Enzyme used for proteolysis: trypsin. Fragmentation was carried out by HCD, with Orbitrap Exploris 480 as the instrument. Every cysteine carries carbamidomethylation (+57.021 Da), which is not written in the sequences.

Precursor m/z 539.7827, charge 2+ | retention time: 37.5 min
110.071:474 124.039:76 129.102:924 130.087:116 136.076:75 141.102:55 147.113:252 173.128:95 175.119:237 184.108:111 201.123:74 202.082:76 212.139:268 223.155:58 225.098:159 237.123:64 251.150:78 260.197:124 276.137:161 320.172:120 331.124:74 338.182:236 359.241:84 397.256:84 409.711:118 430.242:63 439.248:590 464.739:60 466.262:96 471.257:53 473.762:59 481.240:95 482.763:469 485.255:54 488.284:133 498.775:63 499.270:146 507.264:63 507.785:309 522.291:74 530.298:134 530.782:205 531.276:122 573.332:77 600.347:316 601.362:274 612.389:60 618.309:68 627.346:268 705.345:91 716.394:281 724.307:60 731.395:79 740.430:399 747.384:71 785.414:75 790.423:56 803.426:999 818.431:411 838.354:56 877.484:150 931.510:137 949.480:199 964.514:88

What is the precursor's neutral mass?
(m/z − 1.00728) × 2 = 1077.551 Da.

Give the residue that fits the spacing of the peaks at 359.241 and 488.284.
The two peaks differ by 129.043; this matches glutamate (E), residue mass 129.043.

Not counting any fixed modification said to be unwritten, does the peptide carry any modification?
Yes, this peptide carries oxidation on M1.

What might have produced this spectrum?
M[Oxidation]KSDIEIAR - very strong

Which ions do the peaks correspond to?
175.12: y1 | 212.14: b2-64 | 276.14: b2 | 359.24: y3 | 466.26: y8^2 | 471.26: y4-17 | 488.28: y4 | 507.79: precursor-64^2 | 530.78: precursor-18^2 | 531.28: precursor-17^2 | 601.36: y5 | 716.39: y6 | 785.41: y7-18 | 803.43: y7 | 931.51: y8
Apparently also in the isolation window: ISHLTEHLK, 2+, precursor 539.31. Ions: 147.11: y1 | 201.12: b2 | 260.20: y2 | 338.18: b3 | 397.26: y3 | 627.35: y5 | 740.43: y6 | 877.48: y7 | 964.51: y8